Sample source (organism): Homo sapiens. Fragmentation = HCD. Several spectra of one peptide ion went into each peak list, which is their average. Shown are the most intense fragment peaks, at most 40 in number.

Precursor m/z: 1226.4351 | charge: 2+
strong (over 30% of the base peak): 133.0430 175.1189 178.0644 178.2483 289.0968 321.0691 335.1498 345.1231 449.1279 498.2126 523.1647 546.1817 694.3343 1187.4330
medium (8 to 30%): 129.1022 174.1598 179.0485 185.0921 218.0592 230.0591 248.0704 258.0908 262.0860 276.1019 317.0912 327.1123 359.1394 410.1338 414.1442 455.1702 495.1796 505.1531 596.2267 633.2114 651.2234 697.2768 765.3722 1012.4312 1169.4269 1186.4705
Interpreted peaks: [(133.0430, "a1"), (175.1189, "y1"), (321.0691, "b2"), (327.1123, "int(PSC[+57.0215]-H2O)"), (335.1498, "y2"), (345.1231, "int(PSC[+57.0215])"), (359.1394, "int(PTC[+57.0215])"), (449.1279, "b3"), (495.1796, "y3"), (505.1531, "int(PSC[+57.0215]C[+57.0215])"), (523.1647, "int(TTC[+57.0215]C[+57.0215])"), (546.1817, "b4"), (596.2267, "y4"), (633.2114, "int(PSC[+57.0215]C[+57.0215]Q)"), (697.2768, "y5")]
Candidates:
* C[+57.0215]C[+57.0215]QPTC[+57.0215]C[+57.0215]RPSC[+57.0215]C[+57.0215]QTTC[+57.0215]C[+57.0215]R - 90%
Modifications: carbamidomethylation on C1, carbamidomethylation on C2, carbamidomethylation on C6, carbamidomethylation on C7, carbamidomethylation on C11, carbamidomethylation on C12, carbamidomethylation on C16 and carbamidomethylation on C17; Formula: C87H146N34O33S8; Monoisotopic mass: 2450.8557 Da